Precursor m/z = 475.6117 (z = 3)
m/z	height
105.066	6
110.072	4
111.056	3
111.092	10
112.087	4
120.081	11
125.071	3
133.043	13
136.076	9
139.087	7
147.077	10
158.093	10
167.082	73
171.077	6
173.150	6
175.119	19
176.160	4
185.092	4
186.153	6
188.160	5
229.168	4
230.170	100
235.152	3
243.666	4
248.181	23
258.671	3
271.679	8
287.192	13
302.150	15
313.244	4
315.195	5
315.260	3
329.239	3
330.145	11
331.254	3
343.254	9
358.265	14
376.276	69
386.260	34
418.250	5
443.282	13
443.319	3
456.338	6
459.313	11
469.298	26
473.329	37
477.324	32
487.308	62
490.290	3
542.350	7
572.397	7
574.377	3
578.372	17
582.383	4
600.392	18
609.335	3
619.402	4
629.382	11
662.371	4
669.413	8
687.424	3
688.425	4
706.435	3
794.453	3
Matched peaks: {"y1": 376.28, "y2": 477.32, "y3": 578.37, "b1": 287.19, "b2": 386.26, "b3": 487.31, "b4": 600.39, "b5": 687.42, "b3-H2O": 469.30, "b4-H2O": 582.38, "b5-H2O": 669.41, "a2": 358.27, "a3": 459.31, "a4": 572.40, "imm(C(cam))": 133.04, "tag ion": 230.17}
Possible peptides:
- (tmt)-GVTISC(cam)TTK(tmt), confident, 99%
Modified residues: a TMT 6/10/11-plex tag on the N-terminus, carbamidomethylation on C6 and a TMT 6/10/11-plex tag on K9
Matched intensity: 52%
Precursor neutral mass: 1423.813 Da

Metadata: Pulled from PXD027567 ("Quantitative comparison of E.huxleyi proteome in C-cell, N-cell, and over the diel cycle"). The sample derives from Emiliania huxleyi. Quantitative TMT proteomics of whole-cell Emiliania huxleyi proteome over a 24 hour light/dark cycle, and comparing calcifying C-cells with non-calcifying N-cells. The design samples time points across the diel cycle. Protein digestion was performed with trypsin. For these measurements the instrument was Q Exactive HF and fragmentation was done by HCD.